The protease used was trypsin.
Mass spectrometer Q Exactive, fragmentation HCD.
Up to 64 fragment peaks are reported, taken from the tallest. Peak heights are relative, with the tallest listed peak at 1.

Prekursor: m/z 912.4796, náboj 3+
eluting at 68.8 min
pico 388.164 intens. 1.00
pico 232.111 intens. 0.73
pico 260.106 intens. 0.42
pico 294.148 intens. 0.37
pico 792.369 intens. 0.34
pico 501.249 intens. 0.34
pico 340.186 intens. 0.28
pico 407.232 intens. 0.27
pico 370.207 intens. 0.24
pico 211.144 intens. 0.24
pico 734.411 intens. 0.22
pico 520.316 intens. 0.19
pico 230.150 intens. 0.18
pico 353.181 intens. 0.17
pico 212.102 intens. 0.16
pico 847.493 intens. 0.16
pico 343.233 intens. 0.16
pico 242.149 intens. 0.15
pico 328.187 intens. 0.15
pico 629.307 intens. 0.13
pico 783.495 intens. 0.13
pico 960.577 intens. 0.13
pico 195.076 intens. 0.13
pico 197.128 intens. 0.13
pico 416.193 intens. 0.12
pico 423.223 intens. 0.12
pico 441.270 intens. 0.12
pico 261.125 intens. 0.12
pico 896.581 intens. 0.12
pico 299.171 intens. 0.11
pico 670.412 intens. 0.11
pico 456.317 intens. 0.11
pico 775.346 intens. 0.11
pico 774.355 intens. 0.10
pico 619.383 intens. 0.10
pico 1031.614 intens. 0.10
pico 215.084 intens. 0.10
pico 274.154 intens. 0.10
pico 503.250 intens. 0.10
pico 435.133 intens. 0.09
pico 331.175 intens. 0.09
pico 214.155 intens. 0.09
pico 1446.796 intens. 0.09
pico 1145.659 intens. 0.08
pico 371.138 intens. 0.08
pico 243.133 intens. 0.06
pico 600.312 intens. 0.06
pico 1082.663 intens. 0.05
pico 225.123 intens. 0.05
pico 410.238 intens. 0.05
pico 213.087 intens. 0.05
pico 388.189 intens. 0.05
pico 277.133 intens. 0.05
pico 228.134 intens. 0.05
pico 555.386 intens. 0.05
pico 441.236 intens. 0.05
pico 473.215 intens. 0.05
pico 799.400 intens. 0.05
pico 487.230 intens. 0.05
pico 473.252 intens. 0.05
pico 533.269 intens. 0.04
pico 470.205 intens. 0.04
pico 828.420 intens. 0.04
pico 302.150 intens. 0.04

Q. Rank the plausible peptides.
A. C[+57.0215]VQIQYPIETGPGFNALIDVLLM[+15.9949]K - confident

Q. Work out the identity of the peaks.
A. 211.144: int PI | 212.102: int GPG | 214.155: int QI-CO | 225.123: int IE-H2O | 228.134: int VQ | 230.150: y2-CH4SO | 232.111: a2 | 242.149: int QI | 243.133: int IE | 260.106: b2 | 261.125: int YP | 294.148: y2 | 299.171: int NAL | 302.150: int PGF | 328.187: int IDV | 340.186: int PIE | 343.233: y3-CH4SO | 370.207: int QIQ | 371.138: b3-NH3 | 388.164: b3 | 407.232: y3 | 416.193: int PGFN | 441.236: int PIET | 441.270: int LIDV | 456.317: y4-CH4SO | 473.252: a4 | 487.230: int PGFNA | 501.249: b4 | 503.250: int YPIE | 520.316: y4 | 533.269: int QIQY | 555.386: y5-CH4SO | 600.312: int PGFNAL | 619.383: y5 | 629.307: b5 | 670.412: y6-CH4SO | 734.411: y6 | 774.355: b6-H2O | 775.346: b6-NH3 | 783.495: y7-CH4SO | 792.369: b6 | 847.493: y7 | 896.581: y8-CH4SO | 960.577: y8 | 1031.614: y9 | 1145.659: y10 | 1446.796: y13

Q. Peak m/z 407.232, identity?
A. The annotation at m/z 407.232 is y3, which stands for the last 3 residues (LMK), charge 1+.

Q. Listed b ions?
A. b2, b3, b4, b5 and b6.

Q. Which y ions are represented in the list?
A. y2, y3, y4, y5, y6, y7, y8, y9, y10 and y13.

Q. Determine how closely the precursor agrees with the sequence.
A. Theory gives m/z 912.4764; the error is then +3.5 ppm.